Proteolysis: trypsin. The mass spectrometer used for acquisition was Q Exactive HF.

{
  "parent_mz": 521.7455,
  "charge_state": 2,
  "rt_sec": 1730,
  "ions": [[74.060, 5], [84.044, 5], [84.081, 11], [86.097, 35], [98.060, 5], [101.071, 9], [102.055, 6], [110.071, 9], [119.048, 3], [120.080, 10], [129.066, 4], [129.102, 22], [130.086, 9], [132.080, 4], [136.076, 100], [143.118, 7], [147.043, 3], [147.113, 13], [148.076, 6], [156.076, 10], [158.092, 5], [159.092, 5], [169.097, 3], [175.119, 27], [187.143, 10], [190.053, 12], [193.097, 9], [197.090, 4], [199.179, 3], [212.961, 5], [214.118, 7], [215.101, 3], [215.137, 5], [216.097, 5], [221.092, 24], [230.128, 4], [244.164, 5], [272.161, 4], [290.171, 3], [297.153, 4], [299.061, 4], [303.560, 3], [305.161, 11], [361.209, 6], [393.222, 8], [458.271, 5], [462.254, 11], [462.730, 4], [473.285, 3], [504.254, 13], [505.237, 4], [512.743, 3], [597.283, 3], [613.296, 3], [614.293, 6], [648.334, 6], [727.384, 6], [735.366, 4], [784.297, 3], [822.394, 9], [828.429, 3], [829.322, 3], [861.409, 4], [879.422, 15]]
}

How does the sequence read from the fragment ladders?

The precursor ion at m/z 521.7455 carries charge 2+, so its neutral mass is 1041.476 Da.

From the C-terminus, the y series, with water plus one proton (19.018) as its origin:
y1 147.113: +128.095 = K
y2 290.171: +143.058 = E(+14.02)
y3 361.209: +71.038 = A
y4 462.254: +101.045 = T
y5 648.334: +186.080 = W
y6 735.366: +87.032 = S
y7 822.394: +87.028 = S
y8 879.422: +57.028 = G
Remainder from the last y ion to MH+: 163.06 = Y

The peptide in the match is YGSSWTAE[Methyl]K, at 1041.477 Da by calculation.

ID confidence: 90%
Ion assignments: 74.060 imm(T); 84.081 imm(K-NH3); 129.102 y1-H2O; 130.086 y1-NH3; 136.076 imm(Y); 147.113 y1; 159.092 imm(W); 193.097 a2; 221.092 b2; 272.161 y2-H2O; 290.171 y2; 361.209 y3; 462.254 y4; 512.743 p-H2O(2+); 648.334 y5; 735.366 y6; 822.394 y7; 861.409 y8-H2O; 879.422 y8